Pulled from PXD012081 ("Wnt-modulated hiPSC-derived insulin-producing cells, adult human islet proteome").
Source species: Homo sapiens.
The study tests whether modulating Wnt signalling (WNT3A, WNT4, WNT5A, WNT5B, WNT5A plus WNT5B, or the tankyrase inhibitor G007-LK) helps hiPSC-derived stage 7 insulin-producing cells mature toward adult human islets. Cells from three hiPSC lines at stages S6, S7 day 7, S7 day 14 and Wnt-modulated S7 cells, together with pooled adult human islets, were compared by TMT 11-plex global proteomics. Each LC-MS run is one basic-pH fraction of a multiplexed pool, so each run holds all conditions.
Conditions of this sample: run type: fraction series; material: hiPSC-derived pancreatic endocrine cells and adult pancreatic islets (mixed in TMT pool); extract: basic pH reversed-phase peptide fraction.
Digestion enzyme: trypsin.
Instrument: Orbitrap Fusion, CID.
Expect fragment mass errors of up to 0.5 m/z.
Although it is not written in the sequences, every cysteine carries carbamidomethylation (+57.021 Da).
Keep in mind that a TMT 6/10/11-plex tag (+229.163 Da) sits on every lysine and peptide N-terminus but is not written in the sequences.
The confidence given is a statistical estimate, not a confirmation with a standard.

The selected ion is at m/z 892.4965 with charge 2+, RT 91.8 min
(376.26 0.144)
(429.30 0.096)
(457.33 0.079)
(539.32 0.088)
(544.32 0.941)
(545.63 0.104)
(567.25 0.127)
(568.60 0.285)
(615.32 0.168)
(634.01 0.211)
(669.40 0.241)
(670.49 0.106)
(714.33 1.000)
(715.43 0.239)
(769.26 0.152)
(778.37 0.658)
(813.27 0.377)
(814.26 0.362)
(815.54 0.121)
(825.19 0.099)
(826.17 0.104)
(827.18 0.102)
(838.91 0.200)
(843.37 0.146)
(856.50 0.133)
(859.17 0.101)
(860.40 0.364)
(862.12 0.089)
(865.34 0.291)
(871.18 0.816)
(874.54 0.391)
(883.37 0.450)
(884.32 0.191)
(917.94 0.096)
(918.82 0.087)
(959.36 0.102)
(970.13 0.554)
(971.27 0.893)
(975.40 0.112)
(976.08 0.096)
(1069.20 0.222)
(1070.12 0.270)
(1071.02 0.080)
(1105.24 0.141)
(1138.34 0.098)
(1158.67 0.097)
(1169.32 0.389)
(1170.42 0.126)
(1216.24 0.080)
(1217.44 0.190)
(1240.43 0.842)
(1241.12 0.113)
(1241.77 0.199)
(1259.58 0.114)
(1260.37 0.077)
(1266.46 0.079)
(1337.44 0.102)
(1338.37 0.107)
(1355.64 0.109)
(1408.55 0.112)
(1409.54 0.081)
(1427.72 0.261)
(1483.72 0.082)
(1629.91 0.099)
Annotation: 429.30 b2; 544.32 b3; 615.32 b4; 825.19 b6; 883.37 prec-H2O²⁺; 959.36 y9; 1138.34 b9; 1169.32 y11; 1170.42 y11 M+1; 1240.43 y12; 1266.46 b10; 1337.44 y13-H2O; 1355.64 y13; 1483.72 y14
Best hit: AQDAPLSLLQTQGGR (99%)
PTMs: only the fixed ones
Molecular formula: C73[13C]4H131N22[15N]O25
Share of listed intensity explained: 25%
Residues the ladder does not order: P5-L6, S7-L9, T11-R15